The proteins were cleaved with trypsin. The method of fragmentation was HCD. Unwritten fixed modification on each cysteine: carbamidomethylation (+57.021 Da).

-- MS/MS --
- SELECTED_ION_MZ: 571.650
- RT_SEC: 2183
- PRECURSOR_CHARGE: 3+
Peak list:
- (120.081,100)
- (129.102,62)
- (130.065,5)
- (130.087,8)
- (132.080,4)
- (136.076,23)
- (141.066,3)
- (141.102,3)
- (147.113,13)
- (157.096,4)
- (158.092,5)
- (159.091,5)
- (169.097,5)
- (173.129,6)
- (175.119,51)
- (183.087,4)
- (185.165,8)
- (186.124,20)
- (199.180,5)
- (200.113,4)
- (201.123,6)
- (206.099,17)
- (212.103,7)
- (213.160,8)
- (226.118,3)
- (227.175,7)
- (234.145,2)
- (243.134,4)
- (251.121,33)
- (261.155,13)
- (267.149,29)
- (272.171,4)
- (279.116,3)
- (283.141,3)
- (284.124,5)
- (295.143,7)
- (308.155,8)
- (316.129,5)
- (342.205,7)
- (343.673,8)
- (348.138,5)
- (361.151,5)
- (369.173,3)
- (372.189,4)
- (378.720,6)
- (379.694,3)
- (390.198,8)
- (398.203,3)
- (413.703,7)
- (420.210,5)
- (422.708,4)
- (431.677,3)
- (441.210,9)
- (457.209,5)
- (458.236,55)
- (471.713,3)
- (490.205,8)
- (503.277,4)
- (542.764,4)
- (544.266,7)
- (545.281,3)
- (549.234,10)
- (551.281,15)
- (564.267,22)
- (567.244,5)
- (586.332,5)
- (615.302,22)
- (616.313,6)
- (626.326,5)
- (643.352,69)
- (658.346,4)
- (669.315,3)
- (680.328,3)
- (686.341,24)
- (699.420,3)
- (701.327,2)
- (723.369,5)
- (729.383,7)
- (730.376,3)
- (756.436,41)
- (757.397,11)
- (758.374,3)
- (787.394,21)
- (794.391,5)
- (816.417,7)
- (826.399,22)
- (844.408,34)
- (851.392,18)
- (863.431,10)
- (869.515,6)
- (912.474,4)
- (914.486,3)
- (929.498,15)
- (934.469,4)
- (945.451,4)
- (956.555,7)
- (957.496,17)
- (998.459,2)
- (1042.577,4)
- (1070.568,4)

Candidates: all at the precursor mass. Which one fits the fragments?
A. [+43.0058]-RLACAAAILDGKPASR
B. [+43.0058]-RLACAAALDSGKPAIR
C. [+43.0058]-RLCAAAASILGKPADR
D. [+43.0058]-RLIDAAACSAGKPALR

C
b and y ion matches: 10 for A, 9 for B, 18 for C and 3 for D.

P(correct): 90%
What each peak is: y_1 175.119; y_4 458.236; y_5 586.332; y_6 643.352; y_7 756.436; y_7^2+ 378.720; y_8 869.515; y_9 956.555; b_1 200.113; b_4 544.266; b_5 615.302; b_5^2+ 308.155; b_6 686.341; b_6^2+ 343.673; b_8 844.408; b_8^2+ 422.708; b_9 957.496; b_10 1070.568; y_1-17 158.092; y_4-17 441.210; y_6-17 626.326; b_6-17 669.315; b_8-18 826.399; b_8-18^2+ 413.703; a_6 658.346; a_8 816.417; a_9 929.498; a_10 1042.577; internal PAD 284.124